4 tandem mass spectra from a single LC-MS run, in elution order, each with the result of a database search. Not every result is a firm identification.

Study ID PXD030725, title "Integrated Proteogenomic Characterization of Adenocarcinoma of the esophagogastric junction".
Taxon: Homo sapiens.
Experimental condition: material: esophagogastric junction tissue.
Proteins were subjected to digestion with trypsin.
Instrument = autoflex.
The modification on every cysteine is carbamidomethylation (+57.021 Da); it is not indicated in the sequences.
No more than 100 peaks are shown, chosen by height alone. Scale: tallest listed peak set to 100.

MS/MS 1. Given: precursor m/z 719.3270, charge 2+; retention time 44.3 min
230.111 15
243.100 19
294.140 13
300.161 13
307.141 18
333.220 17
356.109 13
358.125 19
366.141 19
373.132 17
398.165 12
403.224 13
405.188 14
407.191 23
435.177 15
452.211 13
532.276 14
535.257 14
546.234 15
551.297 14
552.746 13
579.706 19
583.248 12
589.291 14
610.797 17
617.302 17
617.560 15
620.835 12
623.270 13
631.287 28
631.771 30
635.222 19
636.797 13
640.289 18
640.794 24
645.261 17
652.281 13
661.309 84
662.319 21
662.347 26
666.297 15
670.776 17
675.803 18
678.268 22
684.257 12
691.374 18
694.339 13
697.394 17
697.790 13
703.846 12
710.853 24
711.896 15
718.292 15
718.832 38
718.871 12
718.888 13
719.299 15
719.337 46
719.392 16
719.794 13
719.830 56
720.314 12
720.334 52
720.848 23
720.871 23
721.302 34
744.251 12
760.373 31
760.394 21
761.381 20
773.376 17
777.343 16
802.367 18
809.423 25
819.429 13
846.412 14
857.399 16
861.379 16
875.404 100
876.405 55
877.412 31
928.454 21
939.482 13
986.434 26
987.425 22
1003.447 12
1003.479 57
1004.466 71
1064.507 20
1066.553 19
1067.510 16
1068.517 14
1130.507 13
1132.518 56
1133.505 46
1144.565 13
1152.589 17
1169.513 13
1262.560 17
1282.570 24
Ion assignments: 403.224 (y3); 532.276 (y4); 661.309 (y5); 760.373 (y6); 875.404 (y7); 1003.479 (y8); 1132.518 (y9); 640.289 (y10(2+)); 675.803 (y11(2+)); 435.177 (b4); 678.268 (b6); 777.343 (b7); 857.399 (y7-H2O); 986.434 (y8-NH3); 1262.560 (y10-NH3); 631.287 (y10-H2O(2+)); 631.771 (y10-NH3(2+)); 1130.507 (b10-H2O); 407.191 (a4); 373.132 (EQD internal); 640.794 (y10(2+) isotope); 662.319 (y5 isotope); 761.381 (y6 isotope); 876.405 (y7 isotope); 877.412 (y7 2nd isotope)
Proposed sequence: SAFEQDVEELDR (near certain)
Molecular formula: C60H92N16O25 | Precursor mass error: -1.7 ppm | From protein: Protein mono-ADP-ribosyltransferase PARP10 (PARP10, Q53GL7) | Observed mass: 1436.639 Da

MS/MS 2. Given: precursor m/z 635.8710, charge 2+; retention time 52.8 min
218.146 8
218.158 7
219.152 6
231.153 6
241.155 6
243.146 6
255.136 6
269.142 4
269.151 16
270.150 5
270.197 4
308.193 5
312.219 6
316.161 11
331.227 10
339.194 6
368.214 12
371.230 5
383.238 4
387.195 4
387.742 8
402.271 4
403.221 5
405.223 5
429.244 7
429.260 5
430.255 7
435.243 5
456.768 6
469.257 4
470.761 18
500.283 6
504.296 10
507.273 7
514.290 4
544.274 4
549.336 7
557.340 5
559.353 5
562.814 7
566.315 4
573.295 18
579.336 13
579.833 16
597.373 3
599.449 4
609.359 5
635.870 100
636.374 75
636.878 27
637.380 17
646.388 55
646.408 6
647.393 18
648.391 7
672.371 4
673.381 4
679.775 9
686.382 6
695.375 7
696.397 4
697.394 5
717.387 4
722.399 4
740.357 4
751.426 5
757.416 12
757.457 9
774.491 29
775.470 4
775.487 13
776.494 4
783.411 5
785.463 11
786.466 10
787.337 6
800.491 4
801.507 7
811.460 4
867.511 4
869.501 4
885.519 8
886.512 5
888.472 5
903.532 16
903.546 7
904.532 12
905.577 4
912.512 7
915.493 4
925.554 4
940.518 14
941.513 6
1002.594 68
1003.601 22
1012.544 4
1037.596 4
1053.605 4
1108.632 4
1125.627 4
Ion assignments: 218.146 (y2); 331.227 (y3); 402.271 (y4); 549.336 (y5); 646.388 (y6); 774.491 (y7); 387.742 (y7(2+)); 903.532 (y8); 1002.594 (y9); 566.315 (y10(2+)); 269.151 (b2); 368.214 (b3); 722.399 (b6); 435.243 (b7(2+)); 940.518 (b8); 470.761 (b8(2+)); 1053.605 (b9); 562.814 (b10(2+)); 757.457 (y7-NH3); 885.519 (y8-H2O); 241.155 (a2); 912.512 (a8); 635.870 (precursor(2+)); 429.244 (PFAI internal); 500.283 (PFAIA internal); 636.374 (precursor(2+) isotope); 636.878 (precursor(2+) 2nd isotope); 637.380 (precursor(2+) 3rd isotope); 647.393 (y6 isotope); 648.391 (y6 2nd isotope); 904.532 (y8 isotope); 941.513 (b8 isotope); 1003.601 (y9 isotope)
Proposed sequence: [+26.0157]-IEVEKPFAIAK (likely)
Observed mass: 1269.727 Da

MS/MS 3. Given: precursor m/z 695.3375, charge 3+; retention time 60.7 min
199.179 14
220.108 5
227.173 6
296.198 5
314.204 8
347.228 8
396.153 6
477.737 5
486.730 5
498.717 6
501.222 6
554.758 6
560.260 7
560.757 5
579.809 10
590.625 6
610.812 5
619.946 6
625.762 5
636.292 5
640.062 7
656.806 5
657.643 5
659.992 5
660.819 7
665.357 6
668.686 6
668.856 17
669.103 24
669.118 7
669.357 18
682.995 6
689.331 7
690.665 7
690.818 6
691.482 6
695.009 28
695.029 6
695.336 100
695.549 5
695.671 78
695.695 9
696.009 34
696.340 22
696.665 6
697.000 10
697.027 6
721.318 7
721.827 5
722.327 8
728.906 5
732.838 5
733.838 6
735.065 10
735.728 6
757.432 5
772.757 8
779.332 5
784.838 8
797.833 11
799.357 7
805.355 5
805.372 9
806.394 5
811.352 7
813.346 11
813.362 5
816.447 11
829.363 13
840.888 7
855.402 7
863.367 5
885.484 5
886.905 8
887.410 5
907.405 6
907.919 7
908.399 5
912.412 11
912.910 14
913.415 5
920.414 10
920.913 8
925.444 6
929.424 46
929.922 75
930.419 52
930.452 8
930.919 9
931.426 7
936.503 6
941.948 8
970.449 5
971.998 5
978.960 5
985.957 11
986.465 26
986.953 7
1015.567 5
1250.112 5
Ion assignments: 347.228 (y3); 721.318 (y13(2+)); 829.363 (y15(2+)); 929.424 (y17(2+)); 619.946 (y17(3+)); 985.957 (y18(2+)); 657.643 (y18(3+)); 227.173 (b2); 314.204 (b3); 920.414 (y17-H2O(2+)); 296.198 (b3-H2O); 199.179 (a2); 689.331 (precursor-H2O(3+)); 695.336 (precursor(3+)); 695.671 (precursor(3+) isotope); 696.009 (precursor(3+) 2nd isotope); 696.340 (precursor(3+) 3rd isotope); 920.913 (y17-H2O(2+) isotope); 929.922 (y17(2+) isotope); 930.419 (y17(2+) 2nd isotope); 930.919 (y17(2+) 3rd isotope)
Proposed sequence: LISLTDENALSGNEELTVK with a calcium ion in place of two protons (+37.947 Da) (unlocalised) (long shot)
Observed mass: 2082.991 Da

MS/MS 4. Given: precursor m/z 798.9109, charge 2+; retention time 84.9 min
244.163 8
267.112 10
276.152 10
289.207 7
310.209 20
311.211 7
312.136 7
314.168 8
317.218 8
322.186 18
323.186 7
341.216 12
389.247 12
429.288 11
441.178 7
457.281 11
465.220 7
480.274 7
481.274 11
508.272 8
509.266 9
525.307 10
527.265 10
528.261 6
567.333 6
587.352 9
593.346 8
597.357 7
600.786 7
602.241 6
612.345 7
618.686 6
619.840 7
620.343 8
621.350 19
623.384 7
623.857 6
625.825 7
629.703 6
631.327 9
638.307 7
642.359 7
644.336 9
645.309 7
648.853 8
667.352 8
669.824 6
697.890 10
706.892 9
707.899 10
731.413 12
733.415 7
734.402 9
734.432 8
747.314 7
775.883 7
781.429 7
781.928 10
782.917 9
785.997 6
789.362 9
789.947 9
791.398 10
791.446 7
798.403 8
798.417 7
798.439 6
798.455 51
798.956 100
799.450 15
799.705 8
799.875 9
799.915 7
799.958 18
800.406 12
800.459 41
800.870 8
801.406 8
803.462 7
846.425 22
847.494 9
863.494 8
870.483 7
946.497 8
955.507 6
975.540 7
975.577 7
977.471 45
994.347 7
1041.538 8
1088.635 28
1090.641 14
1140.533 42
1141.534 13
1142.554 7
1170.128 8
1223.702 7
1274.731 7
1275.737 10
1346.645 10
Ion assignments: 389.247 (y3); 731.413 (y6); 846.425 (y7); 977.471 (y8); 1140.533 (y9); 310.209 (b3); 457.281 (b4); 620.343 (b5); 429.288 (a4); 311.211 (b3 isotope); 1141.534 (y9 isotope)
Proposed sequence: [+26.0157]-IGLFYMDNDLITR (very likely)
Precursor mass error: +3.4 ppm | From protein: 26S proteasome non-ATPase regulatory subunit 6 (PSMD6, Q15008) | Observed mass: 1595.807 Da